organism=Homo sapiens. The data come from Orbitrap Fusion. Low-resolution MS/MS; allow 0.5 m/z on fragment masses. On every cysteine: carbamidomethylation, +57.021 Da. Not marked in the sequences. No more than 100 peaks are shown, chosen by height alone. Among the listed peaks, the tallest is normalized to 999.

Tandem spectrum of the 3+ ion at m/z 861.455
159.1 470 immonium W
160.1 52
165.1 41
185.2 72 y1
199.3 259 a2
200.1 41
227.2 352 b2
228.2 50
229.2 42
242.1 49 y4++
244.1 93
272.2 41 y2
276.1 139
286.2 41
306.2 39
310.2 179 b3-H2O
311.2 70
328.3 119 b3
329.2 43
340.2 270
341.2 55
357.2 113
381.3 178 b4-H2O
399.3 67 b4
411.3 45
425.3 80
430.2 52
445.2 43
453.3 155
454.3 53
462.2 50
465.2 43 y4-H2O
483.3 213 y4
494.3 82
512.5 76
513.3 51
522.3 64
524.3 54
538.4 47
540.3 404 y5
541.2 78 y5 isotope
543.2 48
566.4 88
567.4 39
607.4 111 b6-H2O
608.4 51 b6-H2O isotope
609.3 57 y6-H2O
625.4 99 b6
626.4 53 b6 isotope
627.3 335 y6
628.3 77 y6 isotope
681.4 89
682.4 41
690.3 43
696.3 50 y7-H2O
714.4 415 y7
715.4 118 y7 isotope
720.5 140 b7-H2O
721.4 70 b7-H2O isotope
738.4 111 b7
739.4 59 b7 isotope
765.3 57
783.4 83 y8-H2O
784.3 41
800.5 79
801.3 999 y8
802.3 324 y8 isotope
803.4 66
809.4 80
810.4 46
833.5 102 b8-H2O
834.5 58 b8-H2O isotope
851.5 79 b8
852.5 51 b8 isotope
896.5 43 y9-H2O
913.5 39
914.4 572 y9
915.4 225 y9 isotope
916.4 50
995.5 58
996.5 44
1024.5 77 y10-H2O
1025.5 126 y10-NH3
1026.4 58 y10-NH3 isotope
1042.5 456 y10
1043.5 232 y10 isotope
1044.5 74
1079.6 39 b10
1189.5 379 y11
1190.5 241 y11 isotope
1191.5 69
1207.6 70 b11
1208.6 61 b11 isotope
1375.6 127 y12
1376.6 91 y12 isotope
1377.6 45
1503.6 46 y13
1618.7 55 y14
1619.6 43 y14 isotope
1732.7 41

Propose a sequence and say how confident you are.
* LLTAPELILDQWFQLSSSGPNSR[Label:13C(6)15N(4)]	secure